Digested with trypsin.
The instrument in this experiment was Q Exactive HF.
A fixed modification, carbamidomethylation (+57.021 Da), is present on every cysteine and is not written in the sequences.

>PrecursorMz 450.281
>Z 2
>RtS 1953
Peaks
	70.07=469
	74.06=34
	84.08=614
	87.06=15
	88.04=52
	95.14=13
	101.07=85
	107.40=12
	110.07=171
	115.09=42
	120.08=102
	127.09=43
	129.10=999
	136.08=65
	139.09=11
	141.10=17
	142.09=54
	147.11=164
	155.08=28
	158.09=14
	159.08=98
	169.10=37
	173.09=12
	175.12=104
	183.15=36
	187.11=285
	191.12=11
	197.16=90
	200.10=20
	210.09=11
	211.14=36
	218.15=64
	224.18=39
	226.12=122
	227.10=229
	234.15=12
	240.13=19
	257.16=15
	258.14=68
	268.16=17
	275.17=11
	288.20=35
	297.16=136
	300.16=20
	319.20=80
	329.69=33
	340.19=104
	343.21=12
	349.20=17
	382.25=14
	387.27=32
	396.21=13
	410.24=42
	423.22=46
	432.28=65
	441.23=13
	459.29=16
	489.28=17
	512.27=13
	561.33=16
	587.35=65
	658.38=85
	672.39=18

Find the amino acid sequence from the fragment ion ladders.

With a charge of 2+, the precursor at m/z 450.281 amounts to 898.547 Da as a neutral molecule.

Starting from water plus a proton (19.018), the y series reads from the C-terminus:
y1 147.11: +128.09 = K
y2 218.15: +71.04 = A
y3 319.20: +101.05 = T
y4 432.28: +113.08 = L/I
y5 561.33: +129.05 = E
y6 658.38: +97.05 = P
Delta mass, final y ion to intact peptide (MH+): 241.17 = maybe K + L/I; order not shown

Together the steps give {241.17}PELTAK, with each open stretch written as its mass. Leu and Ile weigh the same, so both are written L.

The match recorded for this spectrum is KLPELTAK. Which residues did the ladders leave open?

241.17: KL, 241.179 by calculation
The peptide's calculated mass is 898.549 Da.

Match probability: 99%
Ion assignments:
- 70.07: imm. P
- 74.06: imm. T
- 84.08: imm. K-NH3
- 129.10: y1-H2O+
- 147.11: y1+
- 218.15: y2+
- 224.18: b2-H2O+
- 319.20: y3+
- 329.69: y6++
- 432.28: y4+
- 561.33: y5+
- 658.38: y6+